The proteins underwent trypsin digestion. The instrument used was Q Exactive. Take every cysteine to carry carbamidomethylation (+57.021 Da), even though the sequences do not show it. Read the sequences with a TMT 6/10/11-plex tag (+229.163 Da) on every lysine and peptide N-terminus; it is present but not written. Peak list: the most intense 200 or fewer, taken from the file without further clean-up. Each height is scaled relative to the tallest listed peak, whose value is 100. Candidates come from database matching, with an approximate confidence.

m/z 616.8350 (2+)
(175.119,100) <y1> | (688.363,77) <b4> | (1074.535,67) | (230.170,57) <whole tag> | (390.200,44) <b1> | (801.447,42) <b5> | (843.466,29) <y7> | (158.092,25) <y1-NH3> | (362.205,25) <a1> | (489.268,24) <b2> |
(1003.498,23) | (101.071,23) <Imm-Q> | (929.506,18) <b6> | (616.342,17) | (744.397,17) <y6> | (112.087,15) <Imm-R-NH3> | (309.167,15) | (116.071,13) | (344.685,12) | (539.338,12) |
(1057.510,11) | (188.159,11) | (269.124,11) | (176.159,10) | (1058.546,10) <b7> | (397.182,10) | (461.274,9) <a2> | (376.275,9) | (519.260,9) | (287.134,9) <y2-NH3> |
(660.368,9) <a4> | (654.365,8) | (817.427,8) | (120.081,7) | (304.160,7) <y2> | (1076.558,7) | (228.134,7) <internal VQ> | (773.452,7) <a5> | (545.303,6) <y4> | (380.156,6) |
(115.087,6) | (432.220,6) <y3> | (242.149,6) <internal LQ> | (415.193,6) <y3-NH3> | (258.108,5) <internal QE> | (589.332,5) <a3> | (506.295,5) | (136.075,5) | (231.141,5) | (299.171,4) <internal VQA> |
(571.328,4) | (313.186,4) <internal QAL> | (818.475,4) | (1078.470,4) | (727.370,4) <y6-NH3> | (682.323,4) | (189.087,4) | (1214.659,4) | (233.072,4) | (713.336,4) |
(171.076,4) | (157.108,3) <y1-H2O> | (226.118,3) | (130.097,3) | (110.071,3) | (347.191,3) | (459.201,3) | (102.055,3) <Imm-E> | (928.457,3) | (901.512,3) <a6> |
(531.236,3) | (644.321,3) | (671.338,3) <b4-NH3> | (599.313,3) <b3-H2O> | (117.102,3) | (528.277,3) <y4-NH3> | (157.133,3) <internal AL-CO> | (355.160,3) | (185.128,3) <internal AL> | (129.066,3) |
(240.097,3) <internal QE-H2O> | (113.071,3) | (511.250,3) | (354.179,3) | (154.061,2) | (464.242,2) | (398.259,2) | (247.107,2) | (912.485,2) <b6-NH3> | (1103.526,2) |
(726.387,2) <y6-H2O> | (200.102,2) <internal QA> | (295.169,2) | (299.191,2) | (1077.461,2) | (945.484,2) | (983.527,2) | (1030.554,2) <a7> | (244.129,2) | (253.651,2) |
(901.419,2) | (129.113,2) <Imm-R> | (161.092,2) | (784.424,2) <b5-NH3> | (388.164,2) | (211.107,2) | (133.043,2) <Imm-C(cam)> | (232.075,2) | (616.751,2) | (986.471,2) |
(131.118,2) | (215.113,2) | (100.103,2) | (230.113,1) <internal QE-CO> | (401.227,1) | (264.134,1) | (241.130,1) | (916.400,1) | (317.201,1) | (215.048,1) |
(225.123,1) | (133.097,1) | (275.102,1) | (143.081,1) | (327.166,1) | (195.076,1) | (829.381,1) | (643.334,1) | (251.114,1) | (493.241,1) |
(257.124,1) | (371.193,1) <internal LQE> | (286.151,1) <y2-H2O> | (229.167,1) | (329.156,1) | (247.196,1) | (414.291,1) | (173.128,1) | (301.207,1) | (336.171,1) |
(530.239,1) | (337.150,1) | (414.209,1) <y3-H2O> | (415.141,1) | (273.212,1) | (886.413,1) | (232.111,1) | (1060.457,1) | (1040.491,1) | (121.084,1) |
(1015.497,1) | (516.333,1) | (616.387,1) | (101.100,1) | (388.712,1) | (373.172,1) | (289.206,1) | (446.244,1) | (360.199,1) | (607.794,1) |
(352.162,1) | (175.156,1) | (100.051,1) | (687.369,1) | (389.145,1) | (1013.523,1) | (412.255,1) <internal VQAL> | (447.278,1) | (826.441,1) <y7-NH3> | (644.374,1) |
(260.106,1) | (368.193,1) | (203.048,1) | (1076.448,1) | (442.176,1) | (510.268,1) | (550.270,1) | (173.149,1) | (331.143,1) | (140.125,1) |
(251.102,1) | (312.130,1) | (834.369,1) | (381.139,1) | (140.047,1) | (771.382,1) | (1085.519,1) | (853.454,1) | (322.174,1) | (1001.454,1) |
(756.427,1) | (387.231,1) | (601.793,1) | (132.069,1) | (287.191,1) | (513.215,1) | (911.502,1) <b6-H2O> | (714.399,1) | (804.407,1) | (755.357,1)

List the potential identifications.
CVQALQER (prob. 0.99)

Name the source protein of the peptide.
Catenin alpha (NEMVEDRAFT_v1g82641, A7RIF5), residues 512 to 519.

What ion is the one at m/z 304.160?
That peak, m/z 304.160, is y2: the last 2 residues (ER), charge 1+.

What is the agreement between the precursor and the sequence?
The deviation from the calculated m/z of 616.8346 is +0.7 ppm.

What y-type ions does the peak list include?
y1, y2, y3, y4, y6 and y7.